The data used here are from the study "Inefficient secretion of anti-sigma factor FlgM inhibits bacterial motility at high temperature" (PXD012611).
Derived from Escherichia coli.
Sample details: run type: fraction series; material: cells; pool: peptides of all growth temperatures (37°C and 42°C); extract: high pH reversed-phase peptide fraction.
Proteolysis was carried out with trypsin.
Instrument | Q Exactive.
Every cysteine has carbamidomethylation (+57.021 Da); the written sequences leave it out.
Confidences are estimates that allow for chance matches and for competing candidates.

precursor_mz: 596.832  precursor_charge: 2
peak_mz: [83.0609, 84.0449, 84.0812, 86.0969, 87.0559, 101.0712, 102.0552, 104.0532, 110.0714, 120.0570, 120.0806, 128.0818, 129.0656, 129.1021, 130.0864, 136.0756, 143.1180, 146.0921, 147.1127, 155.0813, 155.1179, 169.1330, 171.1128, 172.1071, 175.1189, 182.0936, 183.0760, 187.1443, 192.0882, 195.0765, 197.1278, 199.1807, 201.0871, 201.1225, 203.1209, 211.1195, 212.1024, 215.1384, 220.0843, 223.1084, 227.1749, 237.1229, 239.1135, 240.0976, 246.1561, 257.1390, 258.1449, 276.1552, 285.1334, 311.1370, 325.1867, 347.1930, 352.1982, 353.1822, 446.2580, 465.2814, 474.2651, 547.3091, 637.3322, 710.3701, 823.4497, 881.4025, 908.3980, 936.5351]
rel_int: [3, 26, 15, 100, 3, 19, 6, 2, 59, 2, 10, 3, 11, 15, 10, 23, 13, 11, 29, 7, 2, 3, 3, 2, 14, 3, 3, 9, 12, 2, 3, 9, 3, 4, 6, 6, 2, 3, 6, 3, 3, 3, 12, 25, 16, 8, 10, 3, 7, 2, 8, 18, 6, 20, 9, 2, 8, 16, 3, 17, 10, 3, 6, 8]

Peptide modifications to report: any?
No, none.

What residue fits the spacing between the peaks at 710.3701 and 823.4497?
A residue mass of 113.0841, that of leucine or isoleucine (L/I), matches the observed gap of 113.0796.

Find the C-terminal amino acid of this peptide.
K, lysine.

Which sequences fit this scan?
- QQLLYTVAEK, very high, 99%

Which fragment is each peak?
ion	m/z
imm. L/I	86.0969
y1	147.1127
imm. E-H2O	84.0449
b2-NH3	240.0976
imm. Y	136.0756
b3-NH3	353.1822
a1	101.0712
y3	347.1930
y6	710.3701
y5	547.3091
imm. K-NH3	84.0812
y1-H2O	129.1021
internal-VA-CO	143.1180
b2-H2O	239.1135
y7	823.4497
y2-H2O	258.1449
y1-NH3	130.0864
internal-LL-CO	199.1807
y4	446.2580
y8	936.5351
imm. E	102.0552
b3-H2O	352.1982
internal-TV	201.1225
internal-VA	171.1128
y2	276.1552
internal-AE-H2O	183.0760
internal-LL	227.1749
internal-AE	201.0871
b4-H2O	465.2814

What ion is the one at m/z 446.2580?
m/z 446.2580 corresponds to y4, i.e. the last 4 residues (VAEK), charge 1+.